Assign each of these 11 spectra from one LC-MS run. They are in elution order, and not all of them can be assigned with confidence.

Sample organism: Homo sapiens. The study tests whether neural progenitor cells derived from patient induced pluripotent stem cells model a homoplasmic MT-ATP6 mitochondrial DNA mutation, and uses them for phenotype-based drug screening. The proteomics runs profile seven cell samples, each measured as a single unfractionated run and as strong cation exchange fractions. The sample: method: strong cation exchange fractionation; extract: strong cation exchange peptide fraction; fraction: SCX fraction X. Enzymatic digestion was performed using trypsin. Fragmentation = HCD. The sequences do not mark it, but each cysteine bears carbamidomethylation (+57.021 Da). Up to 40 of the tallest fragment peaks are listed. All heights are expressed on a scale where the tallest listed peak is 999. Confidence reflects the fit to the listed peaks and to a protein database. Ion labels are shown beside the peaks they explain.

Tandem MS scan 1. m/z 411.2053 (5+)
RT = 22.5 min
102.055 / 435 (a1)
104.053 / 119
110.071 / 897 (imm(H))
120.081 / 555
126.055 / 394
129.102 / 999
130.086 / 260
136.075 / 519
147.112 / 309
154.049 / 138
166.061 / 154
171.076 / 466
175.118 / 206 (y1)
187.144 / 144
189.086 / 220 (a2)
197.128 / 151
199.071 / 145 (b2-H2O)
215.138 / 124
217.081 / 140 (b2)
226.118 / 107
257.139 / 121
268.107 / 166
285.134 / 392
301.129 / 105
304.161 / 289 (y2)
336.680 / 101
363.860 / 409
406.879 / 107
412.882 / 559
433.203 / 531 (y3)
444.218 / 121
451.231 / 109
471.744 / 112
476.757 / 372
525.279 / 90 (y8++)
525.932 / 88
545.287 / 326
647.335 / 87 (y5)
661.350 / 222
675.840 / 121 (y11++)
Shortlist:
  ESEIDKATEHKHTLEER (probable)

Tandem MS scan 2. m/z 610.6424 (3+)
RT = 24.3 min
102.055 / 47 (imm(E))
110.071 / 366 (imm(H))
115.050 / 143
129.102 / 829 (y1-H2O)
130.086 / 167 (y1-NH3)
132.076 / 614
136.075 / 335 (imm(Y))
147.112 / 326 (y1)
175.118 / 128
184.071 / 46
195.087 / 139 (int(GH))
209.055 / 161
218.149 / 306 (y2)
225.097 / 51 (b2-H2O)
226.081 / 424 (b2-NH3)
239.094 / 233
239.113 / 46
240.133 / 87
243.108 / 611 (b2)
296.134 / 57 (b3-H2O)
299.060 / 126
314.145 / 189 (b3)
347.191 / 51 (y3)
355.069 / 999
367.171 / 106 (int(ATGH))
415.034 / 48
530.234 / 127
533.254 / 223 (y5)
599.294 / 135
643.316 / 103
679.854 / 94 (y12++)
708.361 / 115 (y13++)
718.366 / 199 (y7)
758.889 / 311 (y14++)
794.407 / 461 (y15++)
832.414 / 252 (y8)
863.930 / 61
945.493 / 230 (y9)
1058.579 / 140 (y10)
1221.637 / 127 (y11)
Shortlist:
  NQATGHYILNGKGEEAK (secure)

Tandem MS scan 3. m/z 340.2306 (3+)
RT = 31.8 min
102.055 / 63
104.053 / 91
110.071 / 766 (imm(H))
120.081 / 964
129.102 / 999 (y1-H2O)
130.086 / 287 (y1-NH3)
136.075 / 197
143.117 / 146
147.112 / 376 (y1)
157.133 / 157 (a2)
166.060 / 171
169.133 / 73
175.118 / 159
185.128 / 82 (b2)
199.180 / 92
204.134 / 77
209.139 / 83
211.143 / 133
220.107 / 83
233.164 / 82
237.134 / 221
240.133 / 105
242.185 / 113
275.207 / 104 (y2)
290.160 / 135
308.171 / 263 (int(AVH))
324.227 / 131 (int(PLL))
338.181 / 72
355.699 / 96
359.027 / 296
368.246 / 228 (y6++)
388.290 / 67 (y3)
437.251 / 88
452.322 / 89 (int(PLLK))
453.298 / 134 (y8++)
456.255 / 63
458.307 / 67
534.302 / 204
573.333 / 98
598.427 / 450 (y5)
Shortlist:
  LAVHPLLKK (secure)

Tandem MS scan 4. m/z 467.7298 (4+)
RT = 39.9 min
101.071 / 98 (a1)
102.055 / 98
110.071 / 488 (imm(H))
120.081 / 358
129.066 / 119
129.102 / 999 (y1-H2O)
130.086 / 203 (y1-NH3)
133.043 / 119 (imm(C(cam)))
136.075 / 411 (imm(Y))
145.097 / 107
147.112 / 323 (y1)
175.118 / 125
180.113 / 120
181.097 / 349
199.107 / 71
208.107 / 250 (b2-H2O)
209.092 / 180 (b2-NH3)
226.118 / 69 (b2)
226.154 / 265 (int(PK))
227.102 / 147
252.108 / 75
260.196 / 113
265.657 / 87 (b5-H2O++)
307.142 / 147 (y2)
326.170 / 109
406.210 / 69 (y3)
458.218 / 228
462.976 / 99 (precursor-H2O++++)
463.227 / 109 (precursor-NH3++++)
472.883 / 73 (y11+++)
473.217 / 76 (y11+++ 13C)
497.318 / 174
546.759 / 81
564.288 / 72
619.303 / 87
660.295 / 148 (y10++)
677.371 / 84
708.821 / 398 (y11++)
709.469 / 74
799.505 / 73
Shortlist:
  QPPKPPQIHYCDVCK as its M+1 isotope (probable)

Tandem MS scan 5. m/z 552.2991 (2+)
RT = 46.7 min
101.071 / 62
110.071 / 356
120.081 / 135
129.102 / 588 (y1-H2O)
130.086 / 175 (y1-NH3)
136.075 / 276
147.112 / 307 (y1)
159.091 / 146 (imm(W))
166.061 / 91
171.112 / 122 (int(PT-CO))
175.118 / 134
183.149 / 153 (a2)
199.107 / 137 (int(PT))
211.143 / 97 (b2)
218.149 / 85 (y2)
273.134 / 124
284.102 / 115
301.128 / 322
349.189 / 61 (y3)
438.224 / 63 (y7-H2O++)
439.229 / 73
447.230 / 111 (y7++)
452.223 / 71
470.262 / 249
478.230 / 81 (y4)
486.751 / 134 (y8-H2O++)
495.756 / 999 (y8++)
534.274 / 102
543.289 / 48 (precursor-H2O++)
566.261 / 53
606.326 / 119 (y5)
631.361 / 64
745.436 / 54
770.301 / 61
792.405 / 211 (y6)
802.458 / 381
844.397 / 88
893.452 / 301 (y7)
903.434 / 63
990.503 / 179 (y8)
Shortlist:
  IPTWKEMAK (secure)

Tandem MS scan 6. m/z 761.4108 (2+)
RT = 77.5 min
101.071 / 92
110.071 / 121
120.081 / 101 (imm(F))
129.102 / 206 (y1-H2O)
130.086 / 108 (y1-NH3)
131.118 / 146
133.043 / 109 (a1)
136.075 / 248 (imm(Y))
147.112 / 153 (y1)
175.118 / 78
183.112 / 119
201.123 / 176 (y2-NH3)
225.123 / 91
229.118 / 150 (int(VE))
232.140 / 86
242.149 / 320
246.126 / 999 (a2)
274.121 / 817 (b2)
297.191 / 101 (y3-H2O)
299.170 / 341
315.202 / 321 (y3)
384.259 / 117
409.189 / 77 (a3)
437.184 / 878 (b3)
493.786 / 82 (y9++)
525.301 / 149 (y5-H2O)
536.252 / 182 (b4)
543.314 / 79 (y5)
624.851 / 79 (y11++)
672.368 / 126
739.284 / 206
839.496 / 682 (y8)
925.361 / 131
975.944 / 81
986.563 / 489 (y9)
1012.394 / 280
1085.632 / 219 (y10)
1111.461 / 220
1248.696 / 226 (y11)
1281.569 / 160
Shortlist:
  CLYVFPAKVEPAK (secure)

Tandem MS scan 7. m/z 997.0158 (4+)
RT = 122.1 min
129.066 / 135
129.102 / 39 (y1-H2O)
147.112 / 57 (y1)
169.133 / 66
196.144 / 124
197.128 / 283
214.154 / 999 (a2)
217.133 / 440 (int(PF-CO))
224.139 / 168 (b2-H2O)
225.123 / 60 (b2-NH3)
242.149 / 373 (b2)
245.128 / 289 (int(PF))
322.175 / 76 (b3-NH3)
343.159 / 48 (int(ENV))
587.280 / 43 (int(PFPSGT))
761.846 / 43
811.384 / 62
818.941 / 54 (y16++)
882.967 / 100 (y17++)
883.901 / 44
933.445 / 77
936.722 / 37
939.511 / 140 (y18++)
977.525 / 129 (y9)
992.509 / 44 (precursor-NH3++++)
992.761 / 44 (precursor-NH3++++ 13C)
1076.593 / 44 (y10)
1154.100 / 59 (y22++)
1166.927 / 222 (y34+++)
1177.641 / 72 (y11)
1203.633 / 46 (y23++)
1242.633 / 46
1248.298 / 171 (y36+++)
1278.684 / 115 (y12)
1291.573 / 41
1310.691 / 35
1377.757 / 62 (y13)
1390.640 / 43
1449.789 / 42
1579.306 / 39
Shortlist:
  QIPFPSGTPLHANSMVSENVIQSTAVTTVSSGTKEQIK as its M+1 isotope (probable)

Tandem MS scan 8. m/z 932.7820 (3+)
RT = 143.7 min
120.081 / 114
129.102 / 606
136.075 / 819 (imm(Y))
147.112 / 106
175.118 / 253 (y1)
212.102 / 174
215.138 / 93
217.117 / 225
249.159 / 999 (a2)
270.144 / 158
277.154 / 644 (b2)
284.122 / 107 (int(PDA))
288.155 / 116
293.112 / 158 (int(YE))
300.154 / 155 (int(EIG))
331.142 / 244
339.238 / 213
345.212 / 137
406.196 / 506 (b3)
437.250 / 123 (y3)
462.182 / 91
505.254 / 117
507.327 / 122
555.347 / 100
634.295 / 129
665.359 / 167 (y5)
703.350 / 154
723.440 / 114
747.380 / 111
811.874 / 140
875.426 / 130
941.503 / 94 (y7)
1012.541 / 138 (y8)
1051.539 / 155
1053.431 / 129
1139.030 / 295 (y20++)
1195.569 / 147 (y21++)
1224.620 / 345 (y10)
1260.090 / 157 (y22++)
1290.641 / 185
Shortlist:
  LYEIGGNIGEHCLDPDAYILDVYR as its M+1 isotope (probable)

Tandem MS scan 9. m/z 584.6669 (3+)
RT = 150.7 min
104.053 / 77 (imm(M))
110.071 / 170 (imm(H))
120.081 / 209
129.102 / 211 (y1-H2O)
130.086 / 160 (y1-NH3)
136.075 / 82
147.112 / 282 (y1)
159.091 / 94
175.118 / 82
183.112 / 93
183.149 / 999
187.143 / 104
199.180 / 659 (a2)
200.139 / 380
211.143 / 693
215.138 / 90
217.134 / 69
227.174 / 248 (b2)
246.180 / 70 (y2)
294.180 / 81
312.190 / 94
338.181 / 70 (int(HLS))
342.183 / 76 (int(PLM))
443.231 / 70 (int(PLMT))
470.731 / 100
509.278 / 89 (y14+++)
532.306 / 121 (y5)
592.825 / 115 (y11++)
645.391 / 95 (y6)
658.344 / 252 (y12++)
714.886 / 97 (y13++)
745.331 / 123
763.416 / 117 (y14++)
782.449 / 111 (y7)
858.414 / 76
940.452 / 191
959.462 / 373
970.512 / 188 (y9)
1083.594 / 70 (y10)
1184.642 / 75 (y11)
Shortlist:
  ILPLMTIGMHLSQAVK (secure)

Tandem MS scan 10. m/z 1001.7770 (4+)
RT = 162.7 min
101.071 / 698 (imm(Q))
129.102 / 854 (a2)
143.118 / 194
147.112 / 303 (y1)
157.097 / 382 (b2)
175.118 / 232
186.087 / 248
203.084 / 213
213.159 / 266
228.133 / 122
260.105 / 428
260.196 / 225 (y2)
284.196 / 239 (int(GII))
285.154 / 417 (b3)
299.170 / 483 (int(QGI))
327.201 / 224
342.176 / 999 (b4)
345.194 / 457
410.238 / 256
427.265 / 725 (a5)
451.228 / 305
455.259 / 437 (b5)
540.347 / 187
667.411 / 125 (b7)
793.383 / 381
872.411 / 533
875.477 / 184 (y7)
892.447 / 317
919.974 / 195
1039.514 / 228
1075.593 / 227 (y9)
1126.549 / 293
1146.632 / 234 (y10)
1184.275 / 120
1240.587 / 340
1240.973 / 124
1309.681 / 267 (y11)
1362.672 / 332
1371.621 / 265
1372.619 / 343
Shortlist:
  GVQGIIVVNTEGIPIKSTMDNPTTTQYASLMHSFILK (probable)

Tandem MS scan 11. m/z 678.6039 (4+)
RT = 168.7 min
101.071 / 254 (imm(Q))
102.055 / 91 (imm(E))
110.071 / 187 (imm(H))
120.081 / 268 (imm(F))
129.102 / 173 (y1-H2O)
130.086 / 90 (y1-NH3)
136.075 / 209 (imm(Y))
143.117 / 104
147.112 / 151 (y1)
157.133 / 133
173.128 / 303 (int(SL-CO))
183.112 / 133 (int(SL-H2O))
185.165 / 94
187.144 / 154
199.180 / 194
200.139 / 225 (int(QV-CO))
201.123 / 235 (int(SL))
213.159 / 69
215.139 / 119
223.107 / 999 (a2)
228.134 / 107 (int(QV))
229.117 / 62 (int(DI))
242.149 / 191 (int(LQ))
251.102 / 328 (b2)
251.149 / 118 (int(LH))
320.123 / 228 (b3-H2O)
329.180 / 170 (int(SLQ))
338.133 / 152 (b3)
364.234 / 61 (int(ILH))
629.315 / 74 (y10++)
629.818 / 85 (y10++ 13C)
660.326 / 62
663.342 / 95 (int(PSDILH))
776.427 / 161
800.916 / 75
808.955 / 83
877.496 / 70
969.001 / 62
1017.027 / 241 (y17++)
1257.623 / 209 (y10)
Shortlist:
  SYSLQVPSDILHLPVELHDFSWK as its M+1 isotope (uncertain)